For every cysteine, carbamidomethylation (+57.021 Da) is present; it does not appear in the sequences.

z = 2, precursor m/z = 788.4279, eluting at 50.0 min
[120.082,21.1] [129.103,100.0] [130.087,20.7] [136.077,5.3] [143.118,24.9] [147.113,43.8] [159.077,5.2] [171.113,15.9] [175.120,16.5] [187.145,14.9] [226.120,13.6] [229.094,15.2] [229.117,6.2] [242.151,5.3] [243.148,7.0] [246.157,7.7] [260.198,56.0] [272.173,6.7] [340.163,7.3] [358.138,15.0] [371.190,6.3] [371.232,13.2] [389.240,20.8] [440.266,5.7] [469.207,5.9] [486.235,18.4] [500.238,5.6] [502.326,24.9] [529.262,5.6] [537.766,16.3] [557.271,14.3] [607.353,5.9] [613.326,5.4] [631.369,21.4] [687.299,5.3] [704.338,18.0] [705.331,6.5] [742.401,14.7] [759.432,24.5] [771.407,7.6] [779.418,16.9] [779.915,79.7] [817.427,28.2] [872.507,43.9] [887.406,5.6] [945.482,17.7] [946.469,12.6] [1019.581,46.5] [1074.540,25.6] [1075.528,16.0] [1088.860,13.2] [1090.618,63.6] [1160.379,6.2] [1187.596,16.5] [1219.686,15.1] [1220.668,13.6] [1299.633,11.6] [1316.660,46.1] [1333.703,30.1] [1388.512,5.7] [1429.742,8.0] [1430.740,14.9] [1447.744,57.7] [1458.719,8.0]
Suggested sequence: KNNEAFLQELELK [very strong, 99%]
Formula: C70H114N18O23
Error: +6.9 ppm
Bonds covered: 11 of 12
Precursor neutral mass: 1574.841 Da
Order not shown by the fragments: N3-E4
Annotation: 120.082 is immonium F, 129.103 is y1-H2O, 130.087 is y1-NH3, 147.113 is y1, 226.120 is b2-NH3, 229.094 is internal NN, 242.151 is internal LQ, 243.148 is b2, 260.198 is y2, 340.163 is b3-NH3, 358.138 is internal NNE, 371.232 is y3-H2O, 389.240 is y3, 469.207 is b4-NH3, 486.235 is b4, 500.238 is internal QELE, 502.326 is y4, 537.766 is b9²⁺, 557.271 is b5, 631.369 is y5, 704.338 is b6, 742.401 is y6-NH3, 759.432 is y6, 779.418 is parent-H2O²⁺, 779.915 is parent-NH3²⁺, 817.427 is b7, 872.507 is y7, 945.482 is b8, 1019.581 is y8, 1074.540 is b9, 1090.618 is y9, 1187.596 is b10, 1299.633 is b11-NH3, 1316.660 is b11, 1333.703 is y11, 1429.742 is b12, 1430.740 is y12-NH3, 1447.744 is y12

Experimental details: The sample analysed here came from Homo sapiens. Fragmentation: HCD.